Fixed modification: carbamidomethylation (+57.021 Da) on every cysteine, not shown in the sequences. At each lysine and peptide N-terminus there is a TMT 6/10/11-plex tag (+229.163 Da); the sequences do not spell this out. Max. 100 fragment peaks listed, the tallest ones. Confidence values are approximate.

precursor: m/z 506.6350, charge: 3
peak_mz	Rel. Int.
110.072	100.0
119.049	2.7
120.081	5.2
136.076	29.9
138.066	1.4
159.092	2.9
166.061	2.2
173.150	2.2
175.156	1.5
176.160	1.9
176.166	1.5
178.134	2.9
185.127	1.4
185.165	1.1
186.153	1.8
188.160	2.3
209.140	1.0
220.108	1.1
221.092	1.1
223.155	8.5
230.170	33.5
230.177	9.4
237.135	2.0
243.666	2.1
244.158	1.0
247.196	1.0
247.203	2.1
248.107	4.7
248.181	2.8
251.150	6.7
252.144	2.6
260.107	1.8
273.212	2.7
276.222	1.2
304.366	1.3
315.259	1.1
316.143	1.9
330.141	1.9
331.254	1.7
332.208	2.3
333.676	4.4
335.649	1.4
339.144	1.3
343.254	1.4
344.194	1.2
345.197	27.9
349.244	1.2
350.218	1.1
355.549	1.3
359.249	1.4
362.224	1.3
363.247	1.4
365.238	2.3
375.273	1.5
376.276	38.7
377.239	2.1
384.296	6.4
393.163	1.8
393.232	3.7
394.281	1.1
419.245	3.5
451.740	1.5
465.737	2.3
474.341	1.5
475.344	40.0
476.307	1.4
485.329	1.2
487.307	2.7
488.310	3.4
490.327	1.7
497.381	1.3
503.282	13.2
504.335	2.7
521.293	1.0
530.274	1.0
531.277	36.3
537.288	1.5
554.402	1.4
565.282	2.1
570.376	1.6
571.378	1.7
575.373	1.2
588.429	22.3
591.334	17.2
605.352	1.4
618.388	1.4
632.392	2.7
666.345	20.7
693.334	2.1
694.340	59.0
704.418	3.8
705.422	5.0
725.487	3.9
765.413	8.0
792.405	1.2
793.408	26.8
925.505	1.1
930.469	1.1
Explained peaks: {"376.276": "y_1 +K", "475.344": "y_2 +V", "588.429": "y_3 +L", "725.487": "y_4 +H", "363.247": "y_4 2+", "345.197": "b_1 +D", "531.277": "b_2 +W", "694.340": "b_3 +Y", "793.408": "b_4 +V", "930.469": "b_5 +H", "465.737": "b_5 2+", "359.249": "y_1-NH3", "503.282": "a_2", "666.345": "a_3", "765.413": "a_4", "209.140": "int. VH-CO", "223.155": "int. HL-CO", "237.135": "int. VH", "251.150": "int. HL", "350.218": "int. VHL", "110.072": "imm(H)", "136.076": "imm(Y)", "159.092": "imm(W)", "230.170": "intact tag"}
Hits:
1) DWYVHLVK 0.99
Mass error: +1.6 ppm | Intensity explained: 74% | Bonds covered: 7 of 7 | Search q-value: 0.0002 | Residues the ladder does not order: none

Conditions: The sample was sourced from Homo sapiens. Experimental condition: run type: fraction series; material: cells; fraction: 6. Enzyme: trypsin. Peptides were fragmented with HCD and the spectra were recorded on Q Exactive HF.